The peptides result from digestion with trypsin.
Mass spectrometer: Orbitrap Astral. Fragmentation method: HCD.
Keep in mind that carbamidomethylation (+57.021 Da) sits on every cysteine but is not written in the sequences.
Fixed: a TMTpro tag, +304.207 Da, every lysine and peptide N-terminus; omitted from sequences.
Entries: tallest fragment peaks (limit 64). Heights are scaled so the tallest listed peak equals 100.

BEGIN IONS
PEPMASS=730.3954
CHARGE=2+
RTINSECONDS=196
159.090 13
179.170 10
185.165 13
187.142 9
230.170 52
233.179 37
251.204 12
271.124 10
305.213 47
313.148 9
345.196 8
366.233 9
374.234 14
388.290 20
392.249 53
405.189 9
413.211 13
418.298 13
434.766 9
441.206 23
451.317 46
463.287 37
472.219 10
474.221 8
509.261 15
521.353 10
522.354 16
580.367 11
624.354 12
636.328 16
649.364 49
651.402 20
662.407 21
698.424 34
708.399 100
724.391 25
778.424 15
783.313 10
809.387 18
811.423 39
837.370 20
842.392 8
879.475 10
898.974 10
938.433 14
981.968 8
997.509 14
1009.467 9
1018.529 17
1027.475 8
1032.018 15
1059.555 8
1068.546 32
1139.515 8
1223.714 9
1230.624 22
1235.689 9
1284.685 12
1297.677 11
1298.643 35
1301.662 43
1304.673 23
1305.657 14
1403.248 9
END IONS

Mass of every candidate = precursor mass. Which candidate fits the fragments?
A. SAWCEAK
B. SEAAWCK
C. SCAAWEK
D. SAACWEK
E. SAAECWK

Selected: A, SAWCEAK. Count the b and y ions that match: 12 for A, 4 for B, 5 for C, 7 for D and 6 for E.

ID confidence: 99%
Fragment annotation: [(451.32, "y1"), (522.35, "y2"), (651.40, "y3"), (811.42, "y4"), (997.51, "y5"), (1068.55, "y6"), (392.25, "b1"), (463.29, "b2"), (649.36, "b3"), (809.39, "b4"), (938.43, "b5"), (1009.47, "b6"), (159.09, "imm(W)"), (305.21, "tag ion")]